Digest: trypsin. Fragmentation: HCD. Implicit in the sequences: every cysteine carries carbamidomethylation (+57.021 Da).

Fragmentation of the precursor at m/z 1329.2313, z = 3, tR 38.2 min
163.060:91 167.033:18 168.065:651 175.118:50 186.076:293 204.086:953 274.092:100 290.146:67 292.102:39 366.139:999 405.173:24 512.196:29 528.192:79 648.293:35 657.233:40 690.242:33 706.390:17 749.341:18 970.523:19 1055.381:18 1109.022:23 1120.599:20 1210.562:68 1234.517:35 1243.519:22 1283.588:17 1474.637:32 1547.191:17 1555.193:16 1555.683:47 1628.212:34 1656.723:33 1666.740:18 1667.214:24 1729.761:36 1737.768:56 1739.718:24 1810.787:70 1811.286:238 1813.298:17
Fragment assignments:
175.118 → y1 +R
290.146 → y2 +D
405.173 → y3 +D
648.293 → y6 +GSV
749.341 → y7 +T
168.065 → oxonium HexNAc-2H2O
186.076 → oxonium HexNAc-H2O
204.086 → oxonium HexNAc
366.139 → oxonium HexHexNAc
512.196 → oxonium HexHexNAcFuc
528.192 → oxonium Hex2HexNAc
1109.022 → Y0²⁺
1210.562 → Y1²⁺
1283.588 → Y1+Fuc²⁺
1555.193 → Y5²⁺
1555.683 → Y5²⁺+i
Assignment: SLGSGGSVSQLFSNFTGSVDDR plus an N-glycan near 1769 Da; its composition is open (confidence 90%)